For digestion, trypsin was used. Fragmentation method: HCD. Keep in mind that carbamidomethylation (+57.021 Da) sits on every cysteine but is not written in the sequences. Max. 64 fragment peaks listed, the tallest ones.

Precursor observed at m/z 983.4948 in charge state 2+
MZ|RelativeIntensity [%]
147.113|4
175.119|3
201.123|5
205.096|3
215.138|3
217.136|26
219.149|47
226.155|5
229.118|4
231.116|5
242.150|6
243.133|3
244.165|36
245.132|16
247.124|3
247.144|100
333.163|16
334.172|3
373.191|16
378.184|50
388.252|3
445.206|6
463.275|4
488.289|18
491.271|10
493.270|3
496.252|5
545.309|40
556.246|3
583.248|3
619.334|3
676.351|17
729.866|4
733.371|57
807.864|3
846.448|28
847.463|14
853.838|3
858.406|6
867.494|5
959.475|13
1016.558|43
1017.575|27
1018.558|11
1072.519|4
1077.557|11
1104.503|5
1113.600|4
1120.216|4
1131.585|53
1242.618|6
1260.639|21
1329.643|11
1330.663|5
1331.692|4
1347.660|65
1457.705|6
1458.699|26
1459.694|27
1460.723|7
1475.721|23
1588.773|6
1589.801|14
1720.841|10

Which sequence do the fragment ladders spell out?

Precursor m/z = 983.4948, charge = 2+, neutral mass = 1964.975 Da.

y series, read from the C-terminus, starting from water plus a proton (19.018):
y1 147.113: +128.095 = K
y2 244.165: +97.052 = P
y4 488.289: +244.124 = a gap that may be F + P, or L/I + M (this step gives no order)
y5 545.309: +57.020 = G
y6 676.351: +131.042 = M
y7 733.371: +57.020 = G
y8 846.448: +113.077 = L/I
y10 1016.558: +170.110 = a gap that may be A + V, or G + L/I (this step gives no order)
y11 1131.585: +115.027 = perhaps D
y12 1260.639: +129.054 = E
y13 1347.660: +87.021 = S
y14 1475.721: +128.061 = Q
From the last y ion to the whole peptide (MH+): 490.26 = a gap (residues unknown)

b series, reading in from the N-terminus, initial value a proton (1.007):
b2 247.144: +246.137 = a gap that may be F + V (this step gives no order)
b3 378.184: +131.040 = M
b4 491.271: +113.087 = L/I
b5 619.334: +128.063 = Q

So far the sequence reads [gap 246.137]MLQSE[gap 115.027][gap 170.110]LGMG[gap 244.124]PK, with masses in place of the unread parts. Read L as L or I.

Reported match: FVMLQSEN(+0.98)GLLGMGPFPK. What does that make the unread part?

246.137 = FV (calculated 246.137)
115.027 = N(+0.98) (calculated 115.027)
170.110 = GL (calculated 170.106)
244.124 = PF (calculated 244.121)
Total: 1964.974 Da calculated, 1964.975 Da from the precursor.

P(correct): 0.99
Fragment annotation:
147.113: y1
217.136: internal ML-CO
219.149: a2
226.155: y2-H2O
231.116: internal VM
242.150: internal LQ
244.165: y2
245.132: internal ML
247.144: b2
373.191: internal MLQ
378.184: b3
463.275: a4
488.289: y4
491.271: b4
545.309: y5
619.334: b5
676.351: y6
733.371: y7
846.448: y8
1016.558: y10
1131.585: y11
1242.618: y12-H2O
1260.639: y12
1329.643: y13-H2O
1347.660: y13
1457.705: y14-H2O
1458.699: y14-NH3
1459.694: y14-NH3 M+1
1475.721: y14